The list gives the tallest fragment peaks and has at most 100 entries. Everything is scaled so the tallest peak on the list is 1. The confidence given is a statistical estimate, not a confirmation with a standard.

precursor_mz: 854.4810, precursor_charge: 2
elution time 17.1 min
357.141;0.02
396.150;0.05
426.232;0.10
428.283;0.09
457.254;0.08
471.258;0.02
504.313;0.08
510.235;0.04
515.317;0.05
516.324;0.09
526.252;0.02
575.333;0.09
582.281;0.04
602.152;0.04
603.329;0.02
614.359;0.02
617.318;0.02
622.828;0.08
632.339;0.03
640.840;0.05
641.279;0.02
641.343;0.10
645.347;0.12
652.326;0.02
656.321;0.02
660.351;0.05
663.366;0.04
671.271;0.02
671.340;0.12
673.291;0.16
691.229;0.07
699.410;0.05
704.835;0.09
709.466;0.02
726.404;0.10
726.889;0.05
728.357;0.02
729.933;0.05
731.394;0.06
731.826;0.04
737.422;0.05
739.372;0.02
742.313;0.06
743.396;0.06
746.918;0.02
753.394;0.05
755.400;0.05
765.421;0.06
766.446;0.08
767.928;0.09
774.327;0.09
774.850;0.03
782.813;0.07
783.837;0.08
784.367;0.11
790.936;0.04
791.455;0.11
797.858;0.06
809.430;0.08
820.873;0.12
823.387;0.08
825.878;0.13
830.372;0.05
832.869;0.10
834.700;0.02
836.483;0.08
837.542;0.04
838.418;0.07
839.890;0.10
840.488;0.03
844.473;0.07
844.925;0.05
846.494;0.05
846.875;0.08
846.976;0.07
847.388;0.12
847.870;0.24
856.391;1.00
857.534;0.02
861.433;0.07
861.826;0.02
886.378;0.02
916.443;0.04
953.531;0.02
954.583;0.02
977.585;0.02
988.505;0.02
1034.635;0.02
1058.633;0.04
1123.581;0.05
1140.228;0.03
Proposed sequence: KKEEHIVLESSPLAK
Match confidence: fairly confident, 90%
Mods: none
Calculated monoisotopic mass: 1706.9567 Da
Mass error: -5.4 ppm
Share of listed intensity explained: 10%
Bonds covered: 6 of 14
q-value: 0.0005
Neutral mass: 1706.947 Da
Order not fixed by the main ion series: E3-I6, E9-S10, P12-K15
Peak identities: 428.283 (y4) | 515.317 (y5) | 632.339 (b11-NH3 2+) | 640.840 (b11 2+) | 726.404 (y13 2+) | 731.394 (y7) | 737.422 (a6) | 765.421 (b6) | 844.473 (y8) | 846.494 (b7-H2O) | 977.585 (b8)

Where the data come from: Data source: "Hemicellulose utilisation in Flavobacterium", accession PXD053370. The sample is from Flavobacterium sp. F52. Sample conditions: strain: DSM2064 (UW101); material: whole cells; medium: minimal A medium with xyloglucan. enzyme=trypsin. Spectra from Orbitrap Fusion.